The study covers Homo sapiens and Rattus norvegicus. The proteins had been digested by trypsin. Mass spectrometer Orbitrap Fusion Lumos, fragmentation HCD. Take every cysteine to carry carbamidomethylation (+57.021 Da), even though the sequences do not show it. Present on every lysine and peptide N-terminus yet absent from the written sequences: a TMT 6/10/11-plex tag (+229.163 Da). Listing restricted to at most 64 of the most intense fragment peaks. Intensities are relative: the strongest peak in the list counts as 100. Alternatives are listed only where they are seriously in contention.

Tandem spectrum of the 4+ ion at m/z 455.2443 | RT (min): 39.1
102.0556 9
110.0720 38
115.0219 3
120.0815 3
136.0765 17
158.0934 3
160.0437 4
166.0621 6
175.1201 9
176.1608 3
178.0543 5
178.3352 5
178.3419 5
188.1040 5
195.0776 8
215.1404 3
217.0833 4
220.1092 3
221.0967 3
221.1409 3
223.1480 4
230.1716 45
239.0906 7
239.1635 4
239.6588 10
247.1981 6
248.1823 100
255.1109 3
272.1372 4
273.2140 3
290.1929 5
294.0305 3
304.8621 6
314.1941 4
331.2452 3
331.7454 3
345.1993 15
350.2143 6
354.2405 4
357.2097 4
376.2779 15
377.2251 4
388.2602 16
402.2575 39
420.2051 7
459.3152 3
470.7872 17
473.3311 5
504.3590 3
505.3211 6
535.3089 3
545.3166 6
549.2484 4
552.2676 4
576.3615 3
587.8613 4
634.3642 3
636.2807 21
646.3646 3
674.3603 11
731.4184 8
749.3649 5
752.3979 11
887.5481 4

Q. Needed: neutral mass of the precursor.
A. 1816.948 Da, found by subtracting 1.00728 from the m/z and multiplying the difference by 4.

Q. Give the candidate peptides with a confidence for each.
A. N[Deamidated]TKHEISEMNR, confident, 99%

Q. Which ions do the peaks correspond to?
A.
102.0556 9 Imm-E
110.0720 38 Imm-H
115.0219 3 unknown
120.0815 3 unknown
136.0765 17 unknown
158.0934 3 y(1)-NH3
160.0437 4 unknown
166.0621 6 unknown
175.1201 9 y(1)
176.1608 3 unknown
178.0543 5 unknown
178.3352 5 unknown
178.3419 5 unknown
188.1040 5 unknown
195.0776 8 unknown
215.1404 3 unknown
217.0833 4 unknown
220.1092 3 unknown
221.0967 3 unknown
221.1409 3 unknown
223.1480 4 unknown
230.1716 45 intact tag
239.0906 7 unknown
239.1635 4 unknown
239.6588 10 unknown
247.1981 6 unknown
248.1823 100 unknown
255.1109 3 unknown
272.1372 4 y(2)-NH3
273.2140 3 unknown
290.1929 5 unknown
294.0305 3 unknown
304.8621 6 unknown
314.1941 4 b(4)+++
331.2452 3 unknown
331.7454 3 unknown
345.1993 15 b(1)
350.2143 6 unknown
354.2405 4 unknown
357.2097 4 b(5)+++
376.2779 15 unknown
377.2251 4 unknown
388.2602 16 unknown
402.2575 39 b(3)++
420.2051 7 y(3)
459.3152 3 unknown
470.7872 17 b(4)++
473.3311 5 unknown
504.3590 3 unknown
505.3211 6 unknown
535.3089 3 b(5)++
545.3166 6 unknown
549.2484 4 y(4)
552.2676 4 unknown
576.3615 3 unknown
587.8613 4 unknown
634.3642 3 unknown
636.2807 21 y(5)
646.3646 3 unknown
674.3603 11 unknown
731.4184 8 unknown
749.3649 5 y(6)
752.3979 11 unknown
887.5481 4 unknown

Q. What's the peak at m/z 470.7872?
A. The peak at m/z 470.7872 belongs to b(4)++, i.e. the first 4 residues (NTKH), charge 2+.

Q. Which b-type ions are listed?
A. b1, b3, b4 and b5.